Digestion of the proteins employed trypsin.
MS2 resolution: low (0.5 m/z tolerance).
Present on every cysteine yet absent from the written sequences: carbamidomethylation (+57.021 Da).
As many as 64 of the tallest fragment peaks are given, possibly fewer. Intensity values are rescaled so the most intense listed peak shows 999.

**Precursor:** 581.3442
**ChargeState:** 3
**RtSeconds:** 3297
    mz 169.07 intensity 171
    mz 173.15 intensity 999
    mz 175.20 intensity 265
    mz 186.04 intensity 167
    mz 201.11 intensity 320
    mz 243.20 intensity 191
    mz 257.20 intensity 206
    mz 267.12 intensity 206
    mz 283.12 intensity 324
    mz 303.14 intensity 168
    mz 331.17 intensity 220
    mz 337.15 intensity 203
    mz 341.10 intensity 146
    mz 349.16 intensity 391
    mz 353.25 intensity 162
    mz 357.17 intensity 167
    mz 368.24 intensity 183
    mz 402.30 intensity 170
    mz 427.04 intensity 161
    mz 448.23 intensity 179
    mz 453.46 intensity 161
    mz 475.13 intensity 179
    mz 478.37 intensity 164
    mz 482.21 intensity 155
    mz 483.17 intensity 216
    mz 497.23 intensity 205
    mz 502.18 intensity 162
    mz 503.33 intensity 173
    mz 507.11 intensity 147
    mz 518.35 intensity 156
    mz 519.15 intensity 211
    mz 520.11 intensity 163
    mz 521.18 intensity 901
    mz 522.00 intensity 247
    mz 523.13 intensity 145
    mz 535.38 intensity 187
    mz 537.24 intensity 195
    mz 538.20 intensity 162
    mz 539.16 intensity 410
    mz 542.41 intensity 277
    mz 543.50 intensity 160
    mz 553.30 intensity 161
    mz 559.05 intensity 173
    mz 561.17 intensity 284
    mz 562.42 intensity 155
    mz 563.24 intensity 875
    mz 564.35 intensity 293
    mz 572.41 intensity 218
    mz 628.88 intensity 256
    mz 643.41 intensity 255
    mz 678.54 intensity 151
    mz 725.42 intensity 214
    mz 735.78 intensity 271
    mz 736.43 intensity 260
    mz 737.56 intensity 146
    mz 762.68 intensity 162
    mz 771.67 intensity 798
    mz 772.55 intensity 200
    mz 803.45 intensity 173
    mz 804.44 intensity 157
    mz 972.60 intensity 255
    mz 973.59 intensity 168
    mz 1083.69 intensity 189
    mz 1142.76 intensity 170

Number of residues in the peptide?
15 amino acid residues.

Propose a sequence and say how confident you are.
SLASQLEEIKLQVRK
Confidence: 99%

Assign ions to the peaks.
173.15 a2 | 771.67 y13²⁺ or y6 | 201.11 b2 | 736.43 y12²⁺ | 628.88 y10²⁺ | 643.41 y5 | 1142.76 y9 | 402.30 y3 | 303.14 y2 | 341.10 b4-H2O

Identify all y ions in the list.
y2, y3, y5, y9, y10 and y12.

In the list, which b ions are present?
b2.